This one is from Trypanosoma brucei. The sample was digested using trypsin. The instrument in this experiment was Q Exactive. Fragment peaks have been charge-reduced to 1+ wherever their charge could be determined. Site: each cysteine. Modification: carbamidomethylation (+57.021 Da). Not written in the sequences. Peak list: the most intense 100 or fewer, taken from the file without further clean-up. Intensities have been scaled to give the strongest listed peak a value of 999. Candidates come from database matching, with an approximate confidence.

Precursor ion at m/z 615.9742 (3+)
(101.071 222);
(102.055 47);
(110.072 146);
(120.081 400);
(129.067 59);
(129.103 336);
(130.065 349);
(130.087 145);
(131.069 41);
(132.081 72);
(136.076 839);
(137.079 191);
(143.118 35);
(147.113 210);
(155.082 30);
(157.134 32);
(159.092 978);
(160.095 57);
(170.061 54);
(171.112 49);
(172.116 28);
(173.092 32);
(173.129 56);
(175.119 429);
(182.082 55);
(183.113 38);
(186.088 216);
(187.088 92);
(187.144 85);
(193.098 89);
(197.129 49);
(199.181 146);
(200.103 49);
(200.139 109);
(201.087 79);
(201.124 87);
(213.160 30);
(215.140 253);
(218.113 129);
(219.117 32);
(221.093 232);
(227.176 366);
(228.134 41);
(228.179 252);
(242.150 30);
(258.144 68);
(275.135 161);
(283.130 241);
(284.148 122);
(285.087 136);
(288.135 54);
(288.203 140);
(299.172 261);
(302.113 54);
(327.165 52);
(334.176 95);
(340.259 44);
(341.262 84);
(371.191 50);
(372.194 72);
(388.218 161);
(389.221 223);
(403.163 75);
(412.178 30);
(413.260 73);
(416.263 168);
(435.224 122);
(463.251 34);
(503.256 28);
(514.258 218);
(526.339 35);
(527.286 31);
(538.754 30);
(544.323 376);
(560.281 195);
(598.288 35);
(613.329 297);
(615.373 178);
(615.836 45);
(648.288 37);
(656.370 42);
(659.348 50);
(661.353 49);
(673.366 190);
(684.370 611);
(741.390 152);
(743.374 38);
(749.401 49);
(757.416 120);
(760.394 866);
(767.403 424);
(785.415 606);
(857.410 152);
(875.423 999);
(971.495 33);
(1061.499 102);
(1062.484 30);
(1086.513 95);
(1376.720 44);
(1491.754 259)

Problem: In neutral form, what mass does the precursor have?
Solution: Computed: 1844.901 Da. Method: (m/z − 1.00728) × 3.

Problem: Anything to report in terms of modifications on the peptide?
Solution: No, none to report.

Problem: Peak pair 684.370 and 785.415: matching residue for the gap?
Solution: Between the peaks lies a gap of 101.045, matching threonine (T), for which the residue mass is 101.048.

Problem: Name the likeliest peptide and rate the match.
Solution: ERVEVATWDSEQQLR
Match confidence: firm, 99%

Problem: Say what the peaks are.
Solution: 101.07 -> imm. Q | 102.06 -> a1 | 143.12 -> int. VA-CO | 155.08 -> int. AT-H2O | 159.09 -> imm. W | 160.10 -> imm. W+i | 171.11 -> int. VA | 173.09 -> int. AT | 175.12 -> y1 | 242.15 -> int. QL | 288.14 -> int. TW | 288.20 -> y2 | 302.11 -> int. WD | 334.18 -> b6-NH3^2 | 403.16 -> int. TWD | 416.26 -> y3 | 514.26 -> b4 | 527.29 -> y4-NH3 | 544.32 -> y4 | 613.33 -> b5 | 656.37 -> a6 | 673.37 -> y5 | 684.37 -> b6 | 743.37 -> y6-NH3 | 757.42 -> a7 | 760.39 -> y6 | 767.40 -> b7-H2O | 785.42 -> b7 | 857.41 -> y7-H2O | 875.42 -> y7 | 971.50 -> b8 | 1061.50 -> y8 | 1086.51 -> b9

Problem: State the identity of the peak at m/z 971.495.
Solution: Peak m/z 971.495 -> b8: the first 8 residues (ERVEVATW), charge 1+.